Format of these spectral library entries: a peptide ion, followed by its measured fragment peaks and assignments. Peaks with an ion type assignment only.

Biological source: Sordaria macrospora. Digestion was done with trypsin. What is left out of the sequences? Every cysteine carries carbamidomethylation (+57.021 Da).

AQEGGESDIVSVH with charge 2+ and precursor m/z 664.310
• 101.071 — 0.01 [imm(Q)]
• 102.055 — 0.05 [imm(E)]
• 110.071 — 0.11 [imm(H)]
• 156.077 — 0.59 [y_1]
• 169.060 — 0.01 [internal EG-18]
• 172.107 — 0.04 [a_2]
• 183.076 — 0.58 [b_2-17]
• 187.071 — 0.09 [internal EG]
• 200.103 — 1.00 [b_2]
• 244.093 — 0.07 [internal EGG]
• 255.145 — 0.11 [y_2]
• 258.109 — 0.03 [internal QE]
• 312.119 — 0.10 [b_3-17]
• 315.131 — 0.02 [internal QEG]
• 329.147 — 0.13 [b_3]
• 342.177 — 0.40 [y_3]
• 373.133 — 0.03 [internal EGGE]
• 441.246 — 0.24 [y_4]
• 554.329 — 0.15 [y_5]
• 619.783 — 0.02 [y_12-18(2+)]
• 669.355 — 0.06 [y_6]
• 756.390 — 0.28 [y_7]
• 942.447 — 0.11 [y_9]
• 981.462 — 0.04 [y_10-18]
• 999.474 — 0.40 [y_10]
• 1110.498 — 0.13 [y_11-18]
• 1128.518 — 0.43 [y_11]
Estimated confidence: near certain, 99%

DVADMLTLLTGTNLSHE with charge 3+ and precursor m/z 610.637
• 159.076 — 0.03 [internal TG]
• 187.108 — 1.00 [a_2]
• 187.145 — 0.05 [internal LT-28]
• 197.128 — 0.01 [internal LT-18]
• 215.102 — 0.29 [b_2]
• 215.138 — 0.07 [internal LT]
• 217.137 — 0.02 [internal ML-28]
• 219.080 — 0.03 [internal DM-28]
• 225.098 — 0.07 [internal SH]
• 245.131 — 0.02 [internal ML]
• 247.074 — 0.04 [internal DM]
• 267.108 — 0.01 [y_2-18]
• 285.120 — 0.24 [y_2]
• 286.140 — 0.05 [b_3]
• 318.111 — 0.09 [internal ADM]
• 328.167 — 0.03 [internal MLT-18]
• 346.179 — 0.01 [internal MLT]
• 360.159 — 0.03 [internal DML]
• 372.152 — 0.19 [y_3]
• 401.162 — 0.06 [b_4]
• 431.195 — 0.05 [internal ADML]
• 461.209 — 0.02 [internal DMLT]
• 485.236 — 0.08 [y_4]
• 533.781 — 0.01 [y_10-18(2+)]
• 599.278 — 0.07 [y_5]
• 682.316 — 0.02 [y_6-18]
• 700.332 — 0.12 [y_6]
• 728.327 — 0.13 [b_7-18]
• 739.338 — 0.09 [y_7-18]
• 746.344 — 0.06 [b_7]
• 757.347 — 0.31 [y_7]
• 840.383 — 0.11 [y_8-18]
• 841.412 — 0.06 [b_8-18]
• 858.395 — 0.44 [y_8]
• 953.472 — 0.14 [y_9-18]
• 971.475 — 0.18 [y_9]
• 1066.540 — 0.05 [y_10-18]
• 1084.555 — 0.05 [y_10]
• 1167.613 — 0.07 [y_11-18]
• 1185.600 — 0.06 [y_11]
Estimated confidence: near certain, 99%